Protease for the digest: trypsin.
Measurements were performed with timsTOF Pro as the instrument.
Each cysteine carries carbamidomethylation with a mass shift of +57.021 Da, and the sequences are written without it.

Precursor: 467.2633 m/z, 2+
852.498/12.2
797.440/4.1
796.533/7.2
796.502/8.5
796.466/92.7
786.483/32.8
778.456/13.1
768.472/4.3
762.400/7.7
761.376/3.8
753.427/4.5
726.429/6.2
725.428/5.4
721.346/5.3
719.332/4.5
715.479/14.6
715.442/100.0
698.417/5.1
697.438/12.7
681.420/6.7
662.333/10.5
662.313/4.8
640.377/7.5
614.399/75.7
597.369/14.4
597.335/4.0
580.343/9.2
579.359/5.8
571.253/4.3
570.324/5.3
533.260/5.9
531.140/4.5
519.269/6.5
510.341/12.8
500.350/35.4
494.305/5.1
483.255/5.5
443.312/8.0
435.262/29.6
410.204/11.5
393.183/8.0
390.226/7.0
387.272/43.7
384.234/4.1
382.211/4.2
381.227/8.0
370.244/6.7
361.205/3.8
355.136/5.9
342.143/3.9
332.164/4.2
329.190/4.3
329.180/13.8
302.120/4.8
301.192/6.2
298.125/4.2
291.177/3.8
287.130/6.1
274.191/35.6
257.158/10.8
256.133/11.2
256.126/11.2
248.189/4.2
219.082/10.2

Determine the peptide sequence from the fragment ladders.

A neutral mass of 932.512 Da follows from the precursor at m/z 467.2633 with charge 2+.

y series | from C-terminus | start H2O + H+ (19.018):
y2 274.191: +255.173 = a gap that could be R + V
y3 387.272: +113.081 = L/I
y4 500.350: +113.078 = L/I
y5 614.399: +114.049 = N
y6 715.442: +101.043 = T
y7 786.483: +71.041 = A
What is left from the last y ion to MH+: 147.04 = M(+15.99)

Combined: M[+15.9949]ATNLL[255.173]. These steps give only the mass of each gap. I and L are not distinguished.

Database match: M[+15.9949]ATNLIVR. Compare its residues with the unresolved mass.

The gap of 255.173 is VR, calculated 255.170.
The peptide's calculated mass is 932.511 Da.

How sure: almost certain, 99%
Annotated peaks:
m/z 219.082: b2
m/z 257.158: y2-NH3
m/z 274.191: y2
m/z 302.120: b3-H2O
m/z 329.180: internal-TNL
m/z 370.244: y3-NH3
m/z 387.272: y3
m/z 435.262: p-CH4SO++
m/z 483.255: b5-CH4SO
m/z 500.350: y4
m/z 597.369: y5-NH3
m/z 614.399: y5
m/z 697.438: y6-H2O
m/z 698.417: y6-NH3
m/z 715.442: y6
m/z 768.472: y7-H2O
m/z 786.483: y7